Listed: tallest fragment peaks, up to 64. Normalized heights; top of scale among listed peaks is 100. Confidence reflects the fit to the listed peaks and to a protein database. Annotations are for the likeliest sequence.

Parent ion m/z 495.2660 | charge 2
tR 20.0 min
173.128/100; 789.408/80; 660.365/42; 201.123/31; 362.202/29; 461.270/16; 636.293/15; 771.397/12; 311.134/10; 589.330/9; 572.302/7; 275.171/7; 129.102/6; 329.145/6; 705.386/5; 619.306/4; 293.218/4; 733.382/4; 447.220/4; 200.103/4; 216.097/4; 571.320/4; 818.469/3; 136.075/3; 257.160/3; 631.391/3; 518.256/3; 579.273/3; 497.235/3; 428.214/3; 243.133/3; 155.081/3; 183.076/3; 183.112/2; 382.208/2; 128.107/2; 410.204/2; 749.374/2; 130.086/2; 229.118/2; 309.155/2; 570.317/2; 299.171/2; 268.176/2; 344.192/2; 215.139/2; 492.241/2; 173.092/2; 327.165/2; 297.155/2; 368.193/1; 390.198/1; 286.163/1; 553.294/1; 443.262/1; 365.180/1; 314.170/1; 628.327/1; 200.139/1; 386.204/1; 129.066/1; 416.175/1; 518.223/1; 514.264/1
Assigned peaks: 129.102 y1-H2O, 130.086 y1-NH3, 173.128 a2, 183.112 b2-H2O, 200.103 int AQ, 201.123 b2, 215.139 int LE-CO, 216.097 int SQ, 243.133 int LE, 257.160 y2-H2O, 275.171 y2, 286.163 y5-H2O²⁺, 299.171 int AQV, 311.134 int EAQ-H2O, 314.170 int LEA, 329.145 int EAQ, 344.192 y3-H2O, 362.202 y3, 386.204 y7-H2O²⁺, 428.214 int EAQV, 443.262 y4-H2O, 461.270 y4, 571.320 y5-H2O, 572.302 y5-NH3, 589.330 y5, 628.327 b6, 660.365 y6, 771.397 y7-H2O, 789.408 y7
Possible peptides:
1) SLEAQVSQK: 99%
Mods: none | Chemical formula: C41H72N12O16 | Error: -1.5 ppm | Explained intensity: 81% | From protein: Protein translocase subunit SecY (secY, Q99S39) | Location: 414-422 | Neutral mass: 988.517 Da | Order not shown by the fragments: S1-L2, Q8-K9

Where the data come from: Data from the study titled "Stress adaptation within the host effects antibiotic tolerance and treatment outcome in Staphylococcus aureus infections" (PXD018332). Taxonomy: Staphylococcus aureus. Sample conditions: extract: insoluble protein fraction, trypsin digest. Enzyme: trypsin. Acquisition instrument: Q Exactive.